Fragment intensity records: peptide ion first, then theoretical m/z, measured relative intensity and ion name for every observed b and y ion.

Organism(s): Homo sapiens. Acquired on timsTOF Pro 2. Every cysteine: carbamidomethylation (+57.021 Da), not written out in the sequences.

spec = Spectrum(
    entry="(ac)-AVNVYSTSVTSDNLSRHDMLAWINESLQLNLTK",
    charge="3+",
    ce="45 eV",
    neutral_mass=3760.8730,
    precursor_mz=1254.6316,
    m_z=np.array([426.235, 716.430, 916.546, 963.478, 1060.489, 1159.632, 1245.589, 1248.655]),
    RelativeIntensity=np.array([398, 466, 841, 481, 984, 811, 639, 999]),
    annotation=["b4", "y6", "y8", "b9", "b19++", "y10", "b22++", "y21++"]
)

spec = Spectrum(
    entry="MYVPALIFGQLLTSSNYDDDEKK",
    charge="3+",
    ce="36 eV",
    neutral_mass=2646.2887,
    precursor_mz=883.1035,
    m_z=np.array([275.208, 295.111, 394.180, 404.250, 491.232, 519.277, 557.238, 562.269, 634.304, 651.278, 675.353, 707.820, 749.331, 764.362, 788.438, 856.902, 912.395, 930.437, 986.979, 1043.521, 1079.039, 1127.566, 1177.100, 1200.501, 1258.631, 1414.633, 1527.717]),
    RelativeIntensity=np.array([164, 471, 300, 46, 90, 100, 133, 203, 104, 143, 150, 147, 92, 103, 54, 147, 46, 103, 28, 28, 153, 999, 142, 68, 22, 49, 120]),
    annotation=["y2", "b2", "b3", "y3", "b4", "y4", "y9++", "b5", "y5", "y11++", "b6", "y12++", "y6", "y13++", "b7", "y15++", "y7", "y16++", "y17++", "y18++", "y19++", "y20++", "y21++", "y10", "y22++", "y12", "y13"]
)

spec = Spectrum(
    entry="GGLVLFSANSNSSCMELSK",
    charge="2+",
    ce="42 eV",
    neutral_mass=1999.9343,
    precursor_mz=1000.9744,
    m_z=np.array([228.134, 327.203, 347.229, 440.287, 476.271, 587.355, 607.312, 674.387, 745.424, 767.343, 854.375, 859.467, 941.407, 946.499, 1060.542, 1142.482, 1234.606, 1327.562, 1414.594, 1561.662, 1674.746]),
    RelativeIntensity=np.array([999, 850, 623, 687, 758, 786, 673, 723, 312, 524, 425, 439, 383, 510, 468, 468, 510, 135, 446, 64, 921]),
    annotation=["b3", "b4", "y3", "b5", "y4", "b6", "y5", "b7", "b8", "y6", "y7", "b9", "y8", "b10", "b11", "y10", "b13", "y12", "y13", "y14", "y15"]
)

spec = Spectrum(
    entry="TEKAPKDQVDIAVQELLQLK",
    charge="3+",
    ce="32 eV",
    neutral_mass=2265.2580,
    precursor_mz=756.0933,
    m_z=np.array([260.197, 359.193, 388.255, 430.230, 436.266, 449.735, 485.800, 499.269, 501.340, 527.282, 556.783, 613.325, 614.424, 648.843, 655.377, 698.378, 743.466, 762.407, 770.404, 826.928, 870.499, 871.525, 883.470, 898.463, 919.025, 940.012, 954.544, 970.593, 997.531, 1004.042, 1018.591, 1041.630, 1060.583, 1112.558, 1154.714, 1225.642, 1269.741, 1296.679, 1395.748]),
    RelativeIntensity=np.array([447, 589, 41, 341, 709, 649, 852, 534, 272, 244, 723, 967, 437, 635, 594, 787, 714, 506, 244, 617, 447, 621, 976, 235, 659, 999, 479, 437, 318, 539, 663, 571, 474, 106, 309, 253, 87, 207, 571]),
    annotation=["y2", "b3", "y3", "b4", "y7++", "b8++", "y8++", "b9++", "y4", "b5", "b10++", "b11++", "y5", "b12++", "b6", "b13++", "y6", "b14++", "b7", "b15++", "y15++", "y7", "b16++", "b8", "y16++", "b17++", "y17++", "y8", "b9", "b18++", "y18++", "y9", "b19++", "b10", "y10", "b11", "y11", "b12", "b13"]
)

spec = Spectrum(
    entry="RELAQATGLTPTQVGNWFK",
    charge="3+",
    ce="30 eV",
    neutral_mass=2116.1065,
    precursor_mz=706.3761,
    m_z=np.array([294.181, 299.669, 385.711, 399.235, 414.222, 470.272, 470.764, 480.261, 521.288, 538.780, 589.304, 594.303, 598.331, 620.338, 651.325, 669.368, 674.356, 733.902, 750.393, 770.416, 827.437, 878.452, 940.521, 979.500, 986.008, 1041.569, 1076.552, 1177.600, 1239.669, 1448.753]),
    RelativeIntensity=np.array([500, 259, 113, 383, 372, 95, 357, 200, 529, 999, 456, 193, 357, 394, 478, 379, 379, 376, 328, 33, 441, 244, 241, 303, 339, 292, 649, 251, 343, 328]),
    annotation=["y2", "b5++", "b7++", "b3", "b8++", "b4", "b9++", "y3", "b10++", "y9++", "y10++", "y4", "b5", "b12++", "y5", "b6", "y12++", "b14++", "y6", "b7", "b8", "y7", "b9", "y8", "b18++", "b10", "y9", "y10", "b12", "y13"]
)

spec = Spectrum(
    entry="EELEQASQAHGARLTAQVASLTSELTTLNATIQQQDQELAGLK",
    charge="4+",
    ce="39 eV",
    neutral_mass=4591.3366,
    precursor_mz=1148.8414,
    m_z=np.array([317.218, 388.255, 501.340, 565.296, 629.325, 630.382, 685.867, 700.315, 736.391, 758.441, 771.910, 787.347, 828.931, 873.468, 885.473, 996.001, 1001.526, 1039.517, 1107.584, 1129.585, 1151.100, 1254.620, 1257.643, 1370.727, 1412.210, 1471.775, 1525.773, 1542.812, 1561.292, 1611.815]),
    RelativeIntensity=np.array([597, 476, 740, 745, 58, 280, 412, 296, 629, 999, 328, 349, 428, 560, 481, 576, 592, 656, 634, 180, 396, 317, 354, 444, 296, 254, 196, 137, 106, 243]),
    annotation=["y3", "y4", "y5", "y10++", "y11++", "y6", "y12++", "b6", "y13++", "y7", "y14++", "b7", "y15++", "y8", "y16++", "b19++", "y9", "b20++", "y20++", "y10", "y21++", "b24++", "y11", "y12", "b27++", "y13", "b29++", "y14", "b30++", "b31++"]
)

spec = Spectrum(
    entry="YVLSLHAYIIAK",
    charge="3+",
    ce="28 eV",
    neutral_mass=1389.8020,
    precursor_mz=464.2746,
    m_z=np.array([218.150, 331.234, 408.242, 464.784, 564.842, 607.381, 614.377, 678.419, 815.477]),
    RelativeIntensity=np.array([489, 521, 999, 597, 527, 445, 445, 559, 375]),
    annotation=["y2", "y3", "y7++", "y8++", "y10++", "y5", "y11++", "y6", "y7"]
)

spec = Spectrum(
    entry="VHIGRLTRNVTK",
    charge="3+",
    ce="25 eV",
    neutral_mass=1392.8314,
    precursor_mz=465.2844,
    m_z=np.array([237.135, 248.160, 282.174, 350.219, 389.240, 461.272, 467.291, 522.817, 524.312, 563.341, 573.846, 579.359, 617.373, 624.370, 647.889, 718.421, 831.505, 987.606]),
    RelativeIntensity=np.array([45, 62, 75, 64, 112, 116, 128, 171, 76, 41, 74, 999, 33, 250, 344, 48, 45, 49]),
    annotation=["b2", "y2", "b5++", "b3", "b7++", "y4", "b8++", "y9++", "b9++", "b5", "b10++", "y10++", "y5", "b11++", "y11++", "y6", "y7", "y8"]
)

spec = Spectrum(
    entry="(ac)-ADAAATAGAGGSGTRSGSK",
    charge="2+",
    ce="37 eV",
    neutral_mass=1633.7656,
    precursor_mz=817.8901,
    m_z=np.array([300.119, 371.156, 442.193, 614.278, 671.299, 836.422, 893.444, 1021.502, 1092.539, 1193.587, 1264.624, 1335.661]),
    RelativeIntensity=np.array([999, 762, 669, 93, 855, 76, 728, 923, 93, 313, 271, 491]),
    annotation=["b3", "b4", "b5", "b7", "b8", "y9", "y10", "y12", "y13", "y14", "y15", "y16"]
)

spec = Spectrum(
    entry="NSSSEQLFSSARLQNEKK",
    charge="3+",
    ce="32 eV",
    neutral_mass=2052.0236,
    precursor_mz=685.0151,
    m_z=np.array([518.293, 633.247, 710.899, 746.332, 774.928, 839.450, 882.966, 889.919, 926.482, 969.998, 1160.638]),
    RelativeIntensity=np.array([555, 363, 454, 166, 464, 504, 550, 691, 999, 646, 424]),
    annotation=["y4", "b6", "y12++", "b7", "y13++", "y14++", "y15++", "b16++", "y16++", "y17++", "y10"]
)

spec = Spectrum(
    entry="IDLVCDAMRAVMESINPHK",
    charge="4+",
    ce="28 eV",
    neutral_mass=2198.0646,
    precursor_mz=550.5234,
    m_z=np.array([381.224, 695.383, 742.379, 787.365, 879.908, 955.467, 1145.544]),
    RelativeIntensity=np.array([999, 619, 318, 387, 976, 271, 465]),
    annotation=["y3", "y6", "y13++", "b7", "y15++", "y8", "b10"]
)